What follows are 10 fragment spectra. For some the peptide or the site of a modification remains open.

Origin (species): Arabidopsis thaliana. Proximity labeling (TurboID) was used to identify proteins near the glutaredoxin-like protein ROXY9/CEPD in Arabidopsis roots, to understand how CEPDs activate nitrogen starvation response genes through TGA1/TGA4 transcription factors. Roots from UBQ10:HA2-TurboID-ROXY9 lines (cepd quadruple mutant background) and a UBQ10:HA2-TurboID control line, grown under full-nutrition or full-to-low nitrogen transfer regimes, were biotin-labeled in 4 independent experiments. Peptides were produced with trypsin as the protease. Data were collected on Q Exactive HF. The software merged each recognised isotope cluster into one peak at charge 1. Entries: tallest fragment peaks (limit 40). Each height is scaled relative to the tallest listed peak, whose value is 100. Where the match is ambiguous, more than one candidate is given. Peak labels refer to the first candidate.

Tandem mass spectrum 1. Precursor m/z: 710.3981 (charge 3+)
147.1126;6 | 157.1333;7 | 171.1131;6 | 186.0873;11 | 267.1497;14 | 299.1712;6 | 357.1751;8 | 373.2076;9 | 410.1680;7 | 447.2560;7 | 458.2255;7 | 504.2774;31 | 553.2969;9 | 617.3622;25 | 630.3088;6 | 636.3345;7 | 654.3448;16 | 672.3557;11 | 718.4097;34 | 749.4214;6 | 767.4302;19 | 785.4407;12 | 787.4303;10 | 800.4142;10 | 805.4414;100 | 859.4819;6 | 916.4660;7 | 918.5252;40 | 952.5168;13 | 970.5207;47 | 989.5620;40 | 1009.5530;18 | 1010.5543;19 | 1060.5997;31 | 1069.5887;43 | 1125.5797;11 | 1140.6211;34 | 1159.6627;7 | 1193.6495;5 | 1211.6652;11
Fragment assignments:
805.4414 y8
970.5207 b10
1069.5887 b11
989.5620 y10
918.5252 y9
1140.6211 b12
718.4097 y7
504.2774 y5
1060.5997 y11
617.3622 y6
767.4302 b8-H2O
654.3448 b7-H2O
952.5168 b10-H2O
785.4407 b8
1211.6652 b13
672.3557 b7
186.0873 GQ internal
787.4303 y8-H2O
373.2076 AIST internal
553.2969 b6-H2O
357.1751 b4
1159.6627 y12
447.2560 y4
458.2255 b5
299.1712 IGQ internal
171.1131 b2
147.1126 y1
1193.6495 b13-H2O
Candidates:
1. LGGETLTIGQVAAISTIGNSVK [99%]
Molecular formula: C92H161N25O32
Mass error: -0.7 ppm
Explained intensity: 83%

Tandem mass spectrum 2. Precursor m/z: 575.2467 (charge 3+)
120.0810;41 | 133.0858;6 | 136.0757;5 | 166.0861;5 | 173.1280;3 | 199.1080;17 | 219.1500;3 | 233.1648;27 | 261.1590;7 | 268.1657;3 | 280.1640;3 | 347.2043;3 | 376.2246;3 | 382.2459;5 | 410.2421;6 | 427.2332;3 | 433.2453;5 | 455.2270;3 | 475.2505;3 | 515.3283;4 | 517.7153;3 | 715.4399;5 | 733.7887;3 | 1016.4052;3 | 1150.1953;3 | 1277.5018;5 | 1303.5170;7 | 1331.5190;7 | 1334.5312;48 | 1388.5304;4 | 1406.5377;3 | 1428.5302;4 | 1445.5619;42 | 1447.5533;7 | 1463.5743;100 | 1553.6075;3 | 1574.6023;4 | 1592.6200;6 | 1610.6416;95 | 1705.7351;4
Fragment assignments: nothing assigned
Candidates: no reliable match

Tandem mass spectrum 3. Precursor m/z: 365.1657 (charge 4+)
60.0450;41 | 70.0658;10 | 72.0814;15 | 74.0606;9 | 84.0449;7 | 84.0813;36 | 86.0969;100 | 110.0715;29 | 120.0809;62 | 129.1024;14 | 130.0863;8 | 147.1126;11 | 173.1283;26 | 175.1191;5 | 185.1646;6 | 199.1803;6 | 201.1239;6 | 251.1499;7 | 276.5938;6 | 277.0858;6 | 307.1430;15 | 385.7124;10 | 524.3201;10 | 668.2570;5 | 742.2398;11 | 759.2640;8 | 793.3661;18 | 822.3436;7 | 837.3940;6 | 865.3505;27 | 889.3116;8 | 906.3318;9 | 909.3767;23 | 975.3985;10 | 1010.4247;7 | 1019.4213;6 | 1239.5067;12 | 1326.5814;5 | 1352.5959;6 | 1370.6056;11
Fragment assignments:
86.0969 imm. L/I
120.0809 imm. F
60.0450 a1
84.0813 imm. K-NH3
110.0715 imm. H
173.1283 a2
909.3767 b8
307.1430 y2
129.1024 y1-H2O
1239.5067 y10-H2O
147.1126 y1
1370.6056 y11
742.2398 y6-NH3
906.3318 y7
74.0606 y1++
759.2640 y6
889.3116 y7-NH3
130.0863 y1-NH3
84.0449 imm. E-H2O
251.1499 LH internal
1019.4213 y8
1352.5959 y11-H2O
201.1239 b2
Candidates:
1. SLHTLFGDELC(+57.02)K, carrying a calcium ion in place of two protons (+37.947 Da) at an undetermined site [90%]
From protein: Albumin (ALB, P02769)

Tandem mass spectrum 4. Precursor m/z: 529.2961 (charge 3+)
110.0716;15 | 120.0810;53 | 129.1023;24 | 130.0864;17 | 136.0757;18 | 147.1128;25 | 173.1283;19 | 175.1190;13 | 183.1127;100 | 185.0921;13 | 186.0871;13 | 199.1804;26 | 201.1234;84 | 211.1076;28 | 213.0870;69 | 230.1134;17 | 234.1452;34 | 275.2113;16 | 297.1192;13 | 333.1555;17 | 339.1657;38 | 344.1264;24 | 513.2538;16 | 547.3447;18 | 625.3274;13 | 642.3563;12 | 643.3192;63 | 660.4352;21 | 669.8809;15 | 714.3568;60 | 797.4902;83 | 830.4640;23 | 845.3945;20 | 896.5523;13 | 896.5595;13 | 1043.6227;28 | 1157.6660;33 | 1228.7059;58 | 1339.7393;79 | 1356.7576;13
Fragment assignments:
201.1234 a2
797.4902 y7
1339.7393 y12-NH3
1228.7059 y11
120.0810 imm. F
339.1657 b3-H2O
234.1452 y2
1157.6660 y10
1043.6227 y9
211.1076 b2-H2O
147.1128 y1
129.1023 y1-H2O
660.4352 y6
547.3447 y5
333.1555 ANF internal
130.0864 y1-NH3
669.8809 y12-H2O++
110.0716 imm. H
896.5595 y8
1356.7576 y12
186.0871 AN internal
Candidates:
1. EVQANFVHLSLLSK picked at isotope +1 [99%]
Molecular formula: C72H117N19O21
Explained intensity: 56%

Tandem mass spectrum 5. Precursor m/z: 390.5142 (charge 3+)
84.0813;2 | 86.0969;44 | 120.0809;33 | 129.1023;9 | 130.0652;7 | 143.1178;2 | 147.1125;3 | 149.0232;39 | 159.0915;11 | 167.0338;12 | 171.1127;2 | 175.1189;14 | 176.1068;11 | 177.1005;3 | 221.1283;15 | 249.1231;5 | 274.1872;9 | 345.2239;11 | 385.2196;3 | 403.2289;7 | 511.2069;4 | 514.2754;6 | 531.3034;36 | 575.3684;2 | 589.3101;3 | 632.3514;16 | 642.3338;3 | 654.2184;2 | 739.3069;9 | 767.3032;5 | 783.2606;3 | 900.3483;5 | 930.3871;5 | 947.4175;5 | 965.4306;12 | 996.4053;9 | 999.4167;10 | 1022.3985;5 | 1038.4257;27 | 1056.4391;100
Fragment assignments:
1056.4391 y8
86.0969 imm. L/I
1038.4257 y8-H2O
175.1189 y1
159.0915 imm. W
999.4167 y7
274.1872 y2
403.2289 y3
900.3483 y6
767.3032 b6
385.2196 y3-H2O
589.3101 y4
171.1127 b2
143.1178 a2
Candidates:
1. LGVC(+57.02)EWEVR + a sodium ion in place of a proton (+21.982 Da) (site open) [90%]

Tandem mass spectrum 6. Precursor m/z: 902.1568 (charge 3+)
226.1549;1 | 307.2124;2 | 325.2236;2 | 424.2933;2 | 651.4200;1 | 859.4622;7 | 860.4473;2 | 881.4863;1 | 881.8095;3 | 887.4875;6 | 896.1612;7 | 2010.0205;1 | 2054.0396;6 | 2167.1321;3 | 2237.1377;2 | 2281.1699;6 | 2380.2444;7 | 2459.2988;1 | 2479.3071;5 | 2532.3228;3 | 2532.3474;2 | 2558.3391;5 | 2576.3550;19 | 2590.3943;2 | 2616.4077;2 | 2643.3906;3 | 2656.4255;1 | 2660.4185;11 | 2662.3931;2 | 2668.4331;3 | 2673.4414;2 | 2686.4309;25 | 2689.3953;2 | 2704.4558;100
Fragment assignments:
2704.4558 p
2576.3550 y26
896.1612 p-H2O+++
2380.2444 y24
859.4622 y26+++
2281.1699 y23
2054.0396 y21
2558.3391 b26
2479.3071 y25
2167.1321 y22
424.2933 b4
325.2236 b3
307.2124 b3-H2O
651.4200 b6
2459.2988 b25
226.1549 b2
Candidates:
1. KPVVNLGGETLTIGQVAAISTIGNSVK + a calcium ion in place of two protons (+37.947 Da) (site open) [40%]
2. other [60%]

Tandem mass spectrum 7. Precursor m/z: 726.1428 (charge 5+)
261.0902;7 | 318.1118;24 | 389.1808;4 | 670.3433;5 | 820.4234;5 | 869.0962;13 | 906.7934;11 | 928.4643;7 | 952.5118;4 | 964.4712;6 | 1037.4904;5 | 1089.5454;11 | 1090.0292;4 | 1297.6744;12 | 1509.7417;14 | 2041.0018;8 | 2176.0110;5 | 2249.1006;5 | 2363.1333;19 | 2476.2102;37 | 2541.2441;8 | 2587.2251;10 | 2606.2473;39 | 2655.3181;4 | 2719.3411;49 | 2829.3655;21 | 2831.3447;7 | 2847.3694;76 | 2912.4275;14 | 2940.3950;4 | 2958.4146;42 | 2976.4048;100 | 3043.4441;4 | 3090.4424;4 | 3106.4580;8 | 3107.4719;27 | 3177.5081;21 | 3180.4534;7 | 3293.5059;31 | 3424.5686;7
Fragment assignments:
2976.4048 y25
2847.3694 y24
2958.4146 y25-H2O
2476.2102 y21
3293.5059 y28
3107.4719 y26
318.1118 MDA internal
2829.3655 y24-H2O
2363.1333 y20
1509.7417 y12
2912.4275 y25-CH4SO
869.0962 y22+++
1297.6744 y10
906.7934 y23+++
1089.5454 y18++
2587.2251 y22-H2O
2041.0018 y17
3424.5686 y29
261.0902 ME internal
928.4643 y15++
2249.1006 y19
3090.4424 y26-NH3
952.5118 y7
Candidates:
1. SLMDAMEELELNAHNAAM(+15.99)KPDHAHMFLC(+57.02)ILR picked at isotope +2 [85%]
2. SLMDAMEELELN(+0.98)AHNAAM(+15.99)KPDHAHMFLC(+57.02)ILR picked at isotope +1 [5%]
Deamidation and a 13C precursor both add about 1 Da.
Molecular formula: C154H246N44O47S5
Explained intensity: 73%

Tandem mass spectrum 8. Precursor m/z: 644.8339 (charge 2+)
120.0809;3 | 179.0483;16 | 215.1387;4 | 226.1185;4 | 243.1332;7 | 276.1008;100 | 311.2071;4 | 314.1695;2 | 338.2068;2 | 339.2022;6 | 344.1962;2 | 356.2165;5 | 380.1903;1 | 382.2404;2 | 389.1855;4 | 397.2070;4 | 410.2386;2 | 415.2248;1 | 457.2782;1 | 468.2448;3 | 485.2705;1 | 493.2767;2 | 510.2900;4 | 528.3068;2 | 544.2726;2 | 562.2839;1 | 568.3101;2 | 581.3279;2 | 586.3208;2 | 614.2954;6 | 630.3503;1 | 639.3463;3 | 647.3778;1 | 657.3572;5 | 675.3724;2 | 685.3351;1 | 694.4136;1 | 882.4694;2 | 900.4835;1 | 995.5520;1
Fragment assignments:
276.1008 y2
179.0483 y1
243.1332 b2
614.2954 y6
339.2022 PGAL internal
657.3572 b6-H2O
356.2165 b3
226.1185 APG internal
215.1387 a2
389.1855 y3
120.0809 imm. F
675.3724 b6
882.4694 b9-H2O
586.3208 b5-H2O
338.2068 b3-H2O
900.4835 b9
485.2705 b4-H2O
685.3351 y7
647.3778 a6
995.5520 b10-H2O
Candidates:
1. ELLFTAPGALPC(+57.02) [99%]
Molecular formula: C59H93N13O17S
Mass error: -0.0 ppm
Explained intensity: 80%

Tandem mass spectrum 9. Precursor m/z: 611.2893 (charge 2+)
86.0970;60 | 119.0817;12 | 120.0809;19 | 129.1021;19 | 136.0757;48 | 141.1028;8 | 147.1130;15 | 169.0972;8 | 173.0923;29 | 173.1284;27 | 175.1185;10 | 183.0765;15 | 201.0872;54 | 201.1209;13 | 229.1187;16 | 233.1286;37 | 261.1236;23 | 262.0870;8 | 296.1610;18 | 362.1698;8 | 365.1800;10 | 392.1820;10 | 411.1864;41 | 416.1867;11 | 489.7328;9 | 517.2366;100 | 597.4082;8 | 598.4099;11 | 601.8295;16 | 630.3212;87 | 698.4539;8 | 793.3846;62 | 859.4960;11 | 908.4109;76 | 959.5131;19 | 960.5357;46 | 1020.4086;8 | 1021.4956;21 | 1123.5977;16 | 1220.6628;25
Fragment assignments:
517.2366 y5
630.3212 y6
908.4109 y8
793.3846 y7
86.0970 imm. L/I
201.0872 b2
136.0757 imm. Y
411.1864 b4-H2O
173.0923 a2
1021.4956 y9
296.1610 b3-H2O
229.1187 LD internal
183.0765 b2-H2O
416.1867 y4
175.1185 y1
392.1820 LDY internal
Candidates:
1. EALDYITN(-17.03)GSR [70%]
2. other [30%]

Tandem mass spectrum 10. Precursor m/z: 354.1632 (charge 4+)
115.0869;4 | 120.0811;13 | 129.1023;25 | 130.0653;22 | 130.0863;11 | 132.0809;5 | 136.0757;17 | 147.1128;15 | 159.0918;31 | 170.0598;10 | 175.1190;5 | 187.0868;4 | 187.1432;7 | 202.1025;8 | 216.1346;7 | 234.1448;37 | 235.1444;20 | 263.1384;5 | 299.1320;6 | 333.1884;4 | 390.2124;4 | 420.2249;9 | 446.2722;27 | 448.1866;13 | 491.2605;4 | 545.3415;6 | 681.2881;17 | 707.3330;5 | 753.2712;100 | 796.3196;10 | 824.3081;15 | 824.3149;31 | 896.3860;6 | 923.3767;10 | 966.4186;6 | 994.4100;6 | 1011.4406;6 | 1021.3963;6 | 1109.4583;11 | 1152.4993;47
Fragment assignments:
753.2712 b7
234.1448 y2
159.0918 imm. W
129.1023 y1-H2O
147.1128 y1
824.3081 b8
130.0863 y1-NH3
923.3767 b9
420.2249 y3
202.1025 y3-NH3++
216.1346 y2-H2O
994.4100 b10
966.4186 a10
115.0869 a2
491.2605 y4
Candidates:
1. AAQSEIDAVAWSK, carrying a calcium ion in place of two protons (+37.947 Da) at an undetermined site [90%]